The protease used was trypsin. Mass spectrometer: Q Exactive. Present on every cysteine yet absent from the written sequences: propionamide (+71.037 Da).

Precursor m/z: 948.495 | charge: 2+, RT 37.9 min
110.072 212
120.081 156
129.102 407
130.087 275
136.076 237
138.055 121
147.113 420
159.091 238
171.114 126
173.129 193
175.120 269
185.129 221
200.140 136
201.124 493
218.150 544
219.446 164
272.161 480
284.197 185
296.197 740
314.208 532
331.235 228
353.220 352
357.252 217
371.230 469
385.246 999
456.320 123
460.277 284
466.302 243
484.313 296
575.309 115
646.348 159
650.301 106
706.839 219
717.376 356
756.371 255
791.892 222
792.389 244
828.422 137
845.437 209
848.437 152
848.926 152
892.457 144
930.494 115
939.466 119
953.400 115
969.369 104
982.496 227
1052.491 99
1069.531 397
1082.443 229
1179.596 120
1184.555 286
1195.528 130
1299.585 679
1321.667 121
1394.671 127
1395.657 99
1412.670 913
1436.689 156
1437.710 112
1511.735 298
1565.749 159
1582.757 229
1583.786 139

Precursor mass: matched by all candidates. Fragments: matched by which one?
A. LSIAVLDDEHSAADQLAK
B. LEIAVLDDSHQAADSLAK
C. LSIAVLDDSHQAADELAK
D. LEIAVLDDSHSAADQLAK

Which one? C, LSIAVLDDSHQAADELAK. Matched b and y ions stand at 20 for A, 4 for B, 26 for C and 5 for D.

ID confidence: 0.99
Explained peaks: 147.113 = y1 | 218.150 = y2 | 331.235 = y3 | 460.277 = y4 | 575.309 = y5 | 646.348 = y6 | 717.376 = y7 | 845.437 = y8 | 982.496 = y9 | 1069.531 = y10 | 1184.555 = y11 | 1299.585 = y12 | 650.301 = y12(2+) | 1412.670 = y13 | 706.839 = y13(2+) | 1511.735 = y14 | 756.371 = y14(2+) | 791.892 = y15(2+) | 848.437 = y16(2+) | 201.124 = b2 | 314.208 = b3 | 385.246 = b4 | 484.313 = b5 | 1179.596 = b11 | 1321.667 = b13 | 1565.749 = b15 | 129.102 = y1-H2O | 130.087 = y1-NH3 | 200.140 = y2-H2O | 1052.491 = y10-NH3 | 1394.671 = y13-H2O | 1395.657 = y13-NH3 | 296.197 = b3-H2O | 466.302 = b5-H2O | 173.129 = a2 | 357.252 = a4 | 456.320 = a5 | 171.114 = internal-AV | 185.129 = internal-IA | 272.161 = internal-SIA | 284.197 = internal-IAV | 371.230 = internal-SIAV | 110.072 = H immonium | 792.389 = y15(2+) 13C